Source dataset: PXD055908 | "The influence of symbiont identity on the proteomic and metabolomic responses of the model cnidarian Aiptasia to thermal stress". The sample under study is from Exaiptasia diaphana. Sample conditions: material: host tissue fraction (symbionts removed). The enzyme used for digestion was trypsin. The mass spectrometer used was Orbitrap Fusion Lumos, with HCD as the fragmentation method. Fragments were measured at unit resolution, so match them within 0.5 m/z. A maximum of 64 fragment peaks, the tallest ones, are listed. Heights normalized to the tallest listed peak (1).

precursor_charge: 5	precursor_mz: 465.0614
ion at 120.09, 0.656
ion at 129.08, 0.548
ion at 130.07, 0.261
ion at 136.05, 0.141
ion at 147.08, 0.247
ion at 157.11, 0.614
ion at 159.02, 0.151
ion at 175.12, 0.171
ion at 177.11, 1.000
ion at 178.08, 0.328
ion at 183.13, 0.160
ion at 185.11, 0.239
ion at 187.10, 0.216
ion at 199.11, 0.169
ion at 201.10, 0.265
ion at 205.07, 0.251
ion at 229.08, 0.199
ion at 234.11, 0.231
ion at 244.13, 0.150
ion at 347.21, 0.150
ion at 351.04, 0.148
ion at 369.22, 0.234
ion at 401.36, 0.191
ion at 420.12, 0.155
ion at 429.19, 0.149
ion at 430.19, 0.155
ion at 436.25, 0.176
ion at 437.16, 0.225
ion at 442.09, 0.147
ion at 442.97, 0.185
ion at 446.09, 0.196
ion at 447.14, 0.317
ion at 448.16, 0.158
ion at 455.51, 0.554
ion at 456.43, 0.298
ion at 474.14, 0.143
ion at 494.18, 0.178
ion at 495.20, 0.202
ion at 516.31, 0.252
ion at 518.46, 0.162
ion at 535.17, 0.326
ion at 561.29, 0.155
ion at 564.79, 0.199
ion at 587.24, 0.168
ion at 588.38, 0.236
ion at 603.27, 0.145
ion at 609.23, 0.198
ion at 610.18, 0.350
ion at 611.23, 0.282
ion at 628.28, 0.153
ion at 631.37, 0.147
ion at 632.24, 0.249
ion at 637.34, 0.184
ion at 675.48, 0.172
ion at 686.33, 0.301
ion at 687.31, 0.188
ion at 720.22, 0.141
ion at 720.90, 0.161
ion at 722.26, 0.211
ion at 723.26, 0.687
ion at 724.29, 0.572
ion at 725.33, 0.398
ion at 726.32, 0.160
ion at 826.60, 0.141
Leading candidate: ALLDKEVLDQEKGHLADVLSK [0.99]
Modifications: none
Elemental formula: C102H173N27O34
Mass error: +2.9 ppm
Cleavages seen: 8 of 20
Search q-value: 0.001
Protein: Rootletin-like coiled-coil domain-containing protein (A0A913X998)
Location: 733-753
Observed mass: 2320.271 Da
Order not fixed by the main ion series: A1-L2, L3-E6, V7-L15
Assigned peaks: [(129.08, "y1-18"), (147.08, "y1"), (157.11, "a2"), (185.11, "b2"), (234.11, "y2"), (347.21, "y3"), (446.09, "y4"), (561.29, "y5"), (632.24, "y6"), (826.60, "y15^2")]